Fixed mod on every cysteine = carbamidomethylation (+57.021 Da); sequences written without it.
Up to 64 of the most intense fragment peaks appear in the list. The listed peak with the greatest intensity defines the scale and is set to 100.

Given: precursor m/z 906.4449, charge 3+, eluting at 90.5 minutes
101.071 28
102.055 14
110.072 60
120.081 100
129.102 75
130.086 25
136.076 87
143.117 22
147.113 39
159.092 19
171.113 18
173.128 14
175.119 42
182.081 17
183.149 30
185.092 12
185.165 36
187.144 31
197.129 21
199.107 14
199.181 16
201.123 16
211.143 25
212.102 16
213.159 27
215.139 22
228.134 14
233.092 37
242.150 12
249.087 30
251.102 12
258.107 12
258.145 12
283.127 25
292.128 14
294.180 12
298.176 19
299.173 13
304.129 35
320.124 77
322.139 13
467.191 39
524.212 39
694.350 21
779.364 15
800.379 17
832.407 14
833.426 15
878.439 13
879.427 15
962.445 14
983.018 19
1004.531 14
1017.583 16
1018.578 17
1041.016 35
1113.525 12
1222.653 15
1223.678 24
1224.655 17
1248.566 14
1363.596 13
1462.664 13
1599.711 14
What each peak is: immonium F at 120.081 | immonium Y at 136.076 | b3 at 320.124 | immonium H at 110.072 | y1 at 175.119 | b5 at 524.212 | b4 at 467.191 | y19^2 at 1041.016 | internal IT-28 at 187.144 | internal LP-28 at 183.149 | b2 at 249.087 | immonium Q at 101.071 | internal LP at 211.143 | internal IT at 215.139 | internal GL-28 at 143.117 | y6 at 694.350 | internal IT-18 at 197.129 | internal GL at 171.113 | y14^2 at 800.379 | internal TV at 201.123 | a3 at 292.128 | y14 at 1599.711 | internal TV-28 at 173.128 | y8 at 962.445 | y11 at 1248.566 | b17^2 at 878.439 | y13 at 1462.664 | y12 at 1363.596
Match: [+27.9949]-YGAFGLPITVAHVDGQTHMLFGSDR
Certainty: fairly confident
PTMs: formylation on the N-terminus | Monoisotopic mass: 2716.3068 Da | Matched intensity: 55% | Taxon: Homo sapiens | Neutral mass: 2716.313 Da

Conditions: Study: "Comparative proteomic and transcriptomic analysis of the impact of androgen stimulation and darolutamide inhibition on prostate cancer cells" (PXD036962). The sample was taken from Homo sapiens. Enzyme used for proteolysis: trypsin. Fragmentation was carried out by HCD, with Q Exactive Plus as the instrument.